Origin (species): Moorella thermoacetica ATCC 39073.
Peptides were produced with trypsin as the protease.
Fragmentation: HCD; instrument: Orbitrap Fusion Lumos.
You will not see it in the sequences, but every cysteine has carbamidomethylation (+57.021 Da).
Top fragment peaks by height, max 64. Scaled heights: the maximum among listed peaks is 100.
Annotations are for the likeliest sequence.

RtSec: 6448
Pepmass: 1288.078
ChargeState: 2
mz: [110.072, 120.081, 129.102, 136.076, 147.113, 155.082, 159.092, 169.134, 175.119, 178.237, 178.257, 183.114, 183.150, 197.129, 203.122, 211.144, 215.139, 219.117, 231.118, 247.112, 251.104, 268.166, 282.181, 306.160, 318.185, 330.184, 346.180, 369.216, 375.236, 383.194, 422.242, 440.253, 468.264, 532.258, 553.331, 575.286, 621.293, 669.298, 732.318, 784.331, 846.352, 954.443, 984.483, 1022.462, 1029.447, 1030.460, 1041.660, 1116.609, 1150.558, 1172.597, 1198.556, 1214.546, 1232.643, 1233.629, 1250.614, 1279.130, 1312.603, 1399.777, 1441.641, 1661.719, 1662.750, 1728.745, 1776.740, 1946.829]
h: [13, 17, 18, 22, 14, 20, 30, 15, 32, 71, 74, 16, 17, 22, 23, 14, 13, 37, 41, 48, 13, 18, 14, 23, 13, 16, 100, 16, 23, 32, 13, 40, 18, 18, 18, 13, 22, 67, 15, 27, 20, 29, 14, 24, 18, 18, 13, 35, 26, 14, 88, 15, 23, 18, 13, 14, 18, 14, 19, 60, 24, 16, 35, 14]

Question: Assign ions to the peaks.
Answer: y1 +R (175.12), y2 +M (306.16), y5 +FSE (669.30), y6 +D (784.33), y8 +GI (954.44), y10 +PF (1198.56), y11 +N (1312.60), y12 +E (1441.64), y14 +GY (1661.72), y15 +D (1776.74), y17 +GI (1946.83), y18^2 +P (1022.46), b2 +M(+15.99)V (247.11), b3 +V (346.18), b4 +W (532.26), b2-CH4SO (183.11), b3-CH4SO (282.18), b4-CH4SO (468.26), a2 (219.12), a3 (318.19), PG internal (155.08), PGI internal (268.17), PGID internal (383.19), imm. F (120.08), imm. Y (136.08), imm. W (159.09)

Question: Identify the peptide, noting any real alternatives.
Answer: M(+15.99)VVWPGIDGYENPFGIDFSEMR, fairly high, 90%

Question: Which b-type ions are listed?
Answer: b2, b3 and b4.

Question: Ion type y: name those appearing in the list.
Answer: y1, y2, y5, y6, y8, y10, y11, y12, y14, y15, y17 and y18.

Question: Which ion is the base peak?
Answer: m/z 346.180 is assigned as b3, that is, the first 3 residues (MVV), charge 1+.